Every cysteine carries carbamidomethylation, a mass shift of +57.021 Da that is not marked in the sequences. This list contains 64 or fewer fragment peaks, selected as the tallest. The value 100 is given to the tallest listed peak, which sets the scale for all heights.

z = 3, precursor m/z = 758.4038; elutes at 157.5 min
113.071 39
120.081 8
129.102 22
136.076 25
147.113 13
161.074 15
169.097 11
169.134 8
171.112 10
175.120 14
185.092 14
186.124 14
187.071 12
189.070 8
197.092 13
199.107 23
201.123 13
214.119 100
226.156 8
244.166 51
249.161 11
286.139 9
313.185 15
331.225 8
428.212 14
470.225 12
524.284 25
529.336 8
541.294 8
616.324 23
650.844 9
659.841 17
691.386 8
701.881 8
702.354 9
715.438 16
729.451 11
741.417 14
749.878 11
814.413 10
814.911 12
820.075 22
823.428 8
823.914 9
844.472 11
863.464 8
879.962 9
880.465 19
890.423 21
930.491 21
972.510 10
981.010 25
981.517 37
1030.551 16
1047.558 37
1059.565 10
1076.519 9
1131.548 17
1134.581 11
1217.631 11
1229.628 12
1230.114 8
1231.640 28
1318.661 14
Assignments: 147.113 [y1] | 244.166 [y2] | 529.336 [y5] | 729.451 [y7] | 844.472 [y8] | 1059.565 [y11] | 1217.631 [y13] | 701.881 [y15 2+] | 823.428 [y17 2+] | 879.962 [y18 2+] | 930.491 [y19 2+] | 981.010 [y20 2+] | 1030.551 [y21 2+] | 214.119 [b2] | 313.185 [b3] | 129.102 [y1-H2O] | 226.156 [y2-H2O] | 814.413 [y17-H2O 2+] | 814.911 [y17-NH3 2+] | 972.510 [y20-NH3 2+] | 197.092 [b2-NH3] | 186.124 [a2] | 880.465 [y18 2+ isotope] | 981.517 [y20 2+ isotope]
Ranked matches: {"VNVTTLQDGKGTGSADSIATLPK": "firm"}
Monoisotopic mass: 2272.1911 Da | Precursor error: -0.7 ppm | Matched intensity: 44% | Bonds covered: 13 of 22 | Protein: DNA excision repair protein ERCC-6-like (ERCC6L, Q2NKX8) | Protein's organism: Homo sapiens | Observed mass: 2272.190 Da

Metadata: Sample: Homo sapiens. Experimental condition: material: cell line; strain: PEO1. The protease here was trypsin. Fragment ions were generated by HCD.